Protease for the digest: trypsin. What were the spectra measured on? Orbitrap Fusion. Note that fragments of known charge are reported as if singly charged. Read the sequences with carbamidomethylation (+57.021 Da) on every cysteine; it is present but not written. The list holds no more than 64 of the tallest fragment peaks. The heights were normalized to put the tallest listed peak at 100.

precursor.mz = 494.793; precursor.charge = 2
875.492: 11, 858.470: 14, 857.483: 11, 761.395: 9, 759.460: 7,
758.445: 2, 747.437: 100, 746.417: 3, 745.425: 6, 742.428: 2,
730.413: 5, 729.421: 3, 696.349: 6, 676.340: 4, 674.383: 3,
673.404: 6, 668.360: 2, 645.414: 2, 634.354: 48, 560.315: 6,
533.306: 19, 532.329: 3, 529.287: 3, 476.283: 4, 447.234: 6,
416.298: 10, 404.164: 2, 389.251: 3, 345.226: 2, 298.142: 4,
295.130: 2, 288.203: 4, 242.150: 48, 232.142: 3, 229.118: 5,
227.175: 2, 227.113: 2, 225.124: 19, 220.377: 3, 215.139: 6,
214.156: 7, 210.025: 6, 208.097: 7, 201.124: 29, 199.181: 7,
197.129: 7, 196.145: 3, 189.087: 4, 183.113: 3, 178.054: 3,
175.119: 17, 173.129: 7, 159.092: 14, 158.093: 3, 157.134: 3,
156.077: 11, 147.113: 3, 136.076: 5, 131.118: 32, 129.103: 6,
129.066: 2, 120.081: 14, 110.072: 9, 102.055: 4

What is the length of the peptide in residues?
9 residues in total.

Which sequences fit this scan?
IQLTGSTLR
Assignment confidence: 0.99

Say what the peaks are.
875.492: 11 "y8", 858.470: 14 "y8-NH3", 857.483: 11 "y8-H2O", 761.395: 9 "?", 759.460: 7 "?",
758.445: 2 "?", 747.437: 100 "y7", 746.417: 3 "?", 745.425: 6 "?", 742.428: 2 "?",
730.413: 5 "y7-NH3", 729.421: 3 "y7-H2O", 696.349: 6 "?", 676.340: 4 "?", 674.383: 3 "?",
673.404: 6 "?", 668.360: 2 "?", 645.414: 2 "?", 634.354: 48 "y6", 560.315: 6 "?",
533.306: 19 "y5", 532.329: 3 "?", 529.287: 3 "?", 476.283: 4 "y4", 447.234: 6 "?",
416.298: 10 "?", 404.164: 2 "?", 389.251: 3 "y3", 345.226: 2 "?", 298.142: 4 "?",
295.130: 2 "?", 288.203: 4 "y2", 242.150: 48 "b2", 232.142: 3 "?", 229.118: 5 "?",
227.175: 2 "?", 227.113: 2 "?", 225.124: 19 "b2-NH3", 220.377: 3 "?", 215.139: 6 "internal LT",
214.156: 7 "a2", 210.025: 6 "?", 208.097: 7 "?", 201.124: 29 "?", 199.181: 7 "?",
197.129: 7 "internal LT-H2O", 196.145: 3 "?", 189.087: 4 "internal ST", 183.113: 3 "?", 178.054: 3 "?",
175.119: 17 "y1", 173.129: 7 "?", 159.092: 14 "?", 158.093: 3 "y1-NH3", 157.134: 3 "?",
156.077: 11 "?", 147.113: 3 "?", 136.076: 5 "?", 131.118: 32 "?", 129.103: 6 "?",
129.066: 2 "?", 120.081: 14 "?", 110.072: 9 "?", 102.055: 4 "?"

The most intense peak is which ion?
m/z 747.437 is due to y7, that is, the last 7 residues (LTGSTLR), charge 1+.

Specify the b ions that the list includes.
b2.